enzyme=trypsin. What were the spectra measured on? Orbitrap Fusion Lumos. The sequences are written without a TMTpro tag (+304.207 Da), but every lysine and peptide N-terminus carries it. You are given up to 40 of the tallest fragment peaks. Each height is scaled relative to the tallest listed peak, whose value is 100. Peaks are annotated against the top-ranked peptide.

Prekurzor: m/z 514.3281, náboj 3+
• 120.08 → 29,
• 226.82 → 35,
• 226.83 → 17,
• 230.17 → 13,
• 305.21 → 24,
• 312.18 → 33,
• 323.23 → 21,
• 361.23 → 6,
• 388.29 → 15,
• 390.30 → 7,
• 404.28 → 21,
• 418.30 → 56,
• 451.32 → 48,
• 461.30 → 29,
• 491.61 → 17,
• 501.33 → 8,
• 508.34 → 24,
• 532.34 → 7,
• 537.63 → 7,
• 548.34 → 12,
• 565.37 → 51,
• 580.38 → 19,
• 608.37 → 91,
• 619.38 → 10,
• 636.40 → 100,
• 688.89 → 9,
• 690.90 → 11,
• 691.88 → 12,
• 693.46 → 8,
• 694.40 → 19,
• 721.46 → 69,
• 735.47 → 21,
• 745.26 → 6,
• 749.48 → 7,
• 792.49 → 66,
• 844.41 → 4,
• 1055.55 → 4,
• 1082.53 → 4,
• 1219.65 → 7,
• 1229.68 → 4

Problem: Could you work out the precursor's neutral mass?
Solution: M = (m/z − 1.00728) × 3 = 1539.962 Da.

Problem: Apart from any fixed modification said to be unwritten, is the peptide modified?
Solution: No reportable modification.

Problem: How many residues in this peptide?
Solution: 9 residues long.

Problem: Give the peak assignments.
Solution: 451.32 = y1, 636.40 = y3, 749.48 = y4, 404.28 = b1, 461.30 = b2, 608.37 = b3, 721.46 = b4, 792.49 = b5, 548.34 = y2-NH3, 619.38 = y3-NH3, 580.38 = a3, 693.46 = a4, 120.08 = imm. F, 305.21 = whole tag

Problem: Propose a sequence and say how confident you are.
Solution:
- VGFLAIANK: 0.99

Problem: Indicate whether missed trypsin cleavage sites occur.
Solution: No, none.

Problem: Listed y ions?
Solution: y1, y3 and y4.

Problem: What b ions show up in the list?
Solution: b1, b2, b3, b4 and b5.

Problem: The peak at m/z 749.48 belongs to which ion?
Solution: Ion: y4. m/z: 749.48. Corresponds to the last 4 residues (IANK), charge 1+.